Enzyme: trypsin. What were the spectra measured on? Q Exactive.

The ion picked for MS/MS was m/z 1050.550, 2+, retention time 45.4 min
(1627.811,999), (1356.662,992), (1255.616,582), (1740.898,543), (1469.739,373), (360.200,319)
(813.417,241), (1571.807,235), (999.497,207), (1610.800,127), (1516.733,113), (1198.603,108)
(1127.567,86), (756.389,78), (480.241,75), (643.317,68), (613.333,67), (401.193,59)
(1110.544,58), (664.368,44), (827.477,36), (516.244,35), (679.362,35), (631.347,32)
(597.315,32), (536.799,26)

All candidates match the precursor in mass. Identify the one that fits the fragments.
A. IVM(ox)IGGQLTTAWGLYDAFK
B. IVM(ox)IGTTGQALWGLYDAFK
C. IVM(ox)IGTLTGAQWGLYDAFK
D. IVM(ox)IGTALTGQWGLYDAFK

Answer C: IVM(ox)IGTLTGAQWGLYDAFK.

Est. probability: 99%
Identified fragments: y4 = 480.241, y5 = 643.317, y6 = 756.389, y7 = 813.417, y8 = 999.497, y9 = 1127.567, y10 = 1198.603, y11 = 1255.616, y12 = 1356.662, y13 = 1469.739, y15 = 1627.811, y16 = 1740.898, b3 = 360.200, b6 = 631.347, y9-NH3 = 1110.544, y15-NH3 = 1610.800, b6-H2O = 613.333, b8-H2O = 827.477